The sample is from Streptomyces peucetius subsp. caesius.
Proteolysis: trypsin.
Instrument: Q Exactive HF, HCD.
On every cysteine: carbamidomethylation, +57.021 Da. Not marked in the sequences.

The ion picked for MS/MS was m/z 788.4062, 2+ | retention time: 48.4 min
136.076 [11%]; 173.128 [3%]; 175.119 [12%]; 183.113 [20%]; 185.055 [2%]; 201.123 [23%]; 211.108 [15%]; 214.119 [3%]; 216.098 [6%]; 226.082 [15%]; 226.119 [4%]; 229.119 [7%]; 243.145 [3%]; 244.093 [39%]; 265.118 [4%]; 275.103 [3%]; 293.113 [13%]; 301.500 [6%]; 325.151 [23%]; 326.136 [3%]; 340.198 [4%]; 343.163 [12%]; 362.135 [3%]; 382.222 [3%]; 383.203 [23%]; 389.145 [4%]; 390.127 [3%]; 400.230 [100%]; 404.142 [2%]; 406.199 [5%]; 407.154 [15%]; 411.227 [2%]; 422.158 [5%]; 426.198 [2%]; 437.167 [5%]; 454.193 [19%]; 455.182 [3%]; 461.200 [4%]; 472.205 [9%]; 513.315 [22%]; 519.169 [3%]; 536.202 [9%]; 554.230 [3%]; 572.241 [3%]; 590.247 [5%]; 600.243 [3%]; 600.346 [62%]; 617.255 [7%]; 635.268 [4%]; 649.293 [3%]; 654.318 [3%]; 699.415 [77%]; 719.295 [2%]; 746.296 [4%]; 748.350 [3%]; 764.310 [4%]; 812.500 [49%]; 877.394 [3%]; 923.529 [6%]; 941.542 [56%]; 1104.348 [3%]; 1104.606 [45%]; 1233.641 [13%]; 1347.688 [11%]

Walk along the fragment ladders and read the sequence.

Precursor m/z = 788.4062, charge = 2+, neutral mass = 1574.798 Da.

y series, C-terminal residue first, counted from water plus a proton (19.018):
y1 175.119: +156.101 = R
y 400.230: +225.111 = a mass that would fit P + Q
y 513.315: +113.085 = L/I
y 600.346: +87.031 = S
y 699.415: +99.069 = V
y 812.500: +113.085 = L/I
y 941.542: +129.042 = E
y 1104.606: +163.064 = Y
y 1233.641: +129.035 = E
y 1347.688: +114.047 = N
Spacing between the final y ion and MH+: 228.12 = a mass that would fit D + L/I, or E + V

b series read N-terminus first; origin at a proton (1.007):
b2 229.119: +228.112 = a mass that would fit D + L/I, or E + V, or M + P
b3 343.163: +114.044 = N
b4 472.205: +129.042 = E
b5 635.268: +163.063 = Y
b6 764.310: +129.042 = E
b7 877.394: +113.084 = L/I

What the steps support is [228.112]NEYELVSL[225.111]R; they leave the rest open. L is written for L/I.

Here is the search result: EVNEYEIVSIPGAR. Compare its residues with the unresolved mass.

- EV: calculated 228.111, observed 228.112
- PGA: calculated 225.111, observed 225.111
Its calculated mass is 1574.794 Da, and the precursor gives 1574.798.

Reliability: 0.99
Fragment assignments: 400.230 [y4+] | 699.415 [y7+] | 600.346 [y6+] | 941.542 [y9+] | 812.500 [y8+] | 1104.606 [y10+] | 244.093 [internal NE] | 325.151 [b3-H2O+] | 201.123 [a2+] | 383.203 [y4-NH3+] | 513.315 [y5+] | 454.193 [b4-H2O+] | 226.082 [internal NE-H2O] | 407.154 [internal NEY] | 211.108 [b2-H2O+] | 293.113 [internal EY] | 1233.641 [y11+] | 175.119 [y1+] | 343.163 [b3+] | 1347.688 [y12+] | 136.076 [imm(Y)] | 472.205 [b4+] | 536.202 [internal NEYE] | 229.119 [b2+] | 617.255 [b5-H2O+] | 216.098 [internal NE-CO] | 923.529 [y9-H2O+] | 422.158 [internal EYE] | 406.199 [internal YEI] | 226.119 [internal PGA] | 389.145 [internal NEY-H2O] | 764.310 [b6+] | 746.296 [b6-H2O+] | 265.118 [internal EY-CO] | 635.268 [b5+] | 455.182 [b4-NH3+] | 275.103 [internal EY-H2O] | 214.119 [internal VN] | 877.394 [b7+] | 382.222 [y4-H2O+] | 326.136 [b3-NH3+] | 404.142 [internal EYE-H2O]